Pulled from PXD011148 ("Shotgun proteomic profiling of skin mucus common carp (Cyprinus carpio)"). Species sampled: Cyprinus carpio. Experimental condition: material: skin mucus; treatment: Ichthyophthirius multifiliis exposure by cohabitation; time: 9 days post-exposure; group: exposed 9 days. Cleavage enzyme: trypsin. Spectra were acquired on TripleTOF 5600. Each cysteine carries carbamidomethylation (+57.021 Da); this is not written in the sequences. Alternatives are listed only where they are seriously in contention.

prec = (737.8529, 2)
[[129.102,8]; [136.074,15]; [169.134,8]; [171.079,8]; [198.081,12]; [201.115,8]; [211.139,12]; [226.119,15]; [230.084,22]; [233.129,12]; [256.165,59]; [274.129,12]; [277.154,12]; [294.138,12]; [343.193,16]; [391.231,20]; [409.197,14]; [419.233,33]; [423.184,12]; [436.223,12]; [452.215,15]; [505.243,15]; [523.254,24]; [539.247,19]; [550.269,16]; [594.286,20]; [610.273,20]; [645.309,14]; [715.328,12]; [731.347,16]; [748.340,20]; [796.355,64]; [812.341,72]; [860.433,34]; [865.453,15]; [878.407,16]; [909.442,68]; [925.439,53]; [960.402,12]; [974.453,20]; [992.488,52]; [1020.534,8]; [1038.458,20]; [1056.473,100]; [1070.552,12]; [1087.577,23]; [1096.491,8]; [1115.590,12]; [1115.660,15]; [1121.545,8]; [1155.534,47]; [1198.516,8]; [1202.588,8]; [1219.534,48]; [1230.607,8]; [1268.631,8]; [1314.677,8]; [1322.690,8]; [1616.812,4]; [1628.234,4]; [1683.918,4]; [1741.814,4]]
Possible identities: {"AALYM[Oxidation]ISDASGTMK": "65%", "AALYMISDASGTM[Oxidation]K": "30%"}
The peaks do not settle the modification site.
Measured neutral mass: 1473.691 Da
Peak annotations for the leading candidate: {"1056.473": "y10+", "909.442": "y9+", "796.355": "y8+", "256.165": "b3+", "1219.534": "y11+", "1155.534": "y11-CH4SO+", "419.233": "b4+", "523.254": "y5+", "594.286": "y6+", "391.231": "a4+", "610.273": "y11++", "1038.458": "y10-H2O+", "136.074": "Y immonium", "505.243": "y5-H2O+", "436.223": "y4+", "129.102": "y1-H2O+", "1096.491": "b11+"}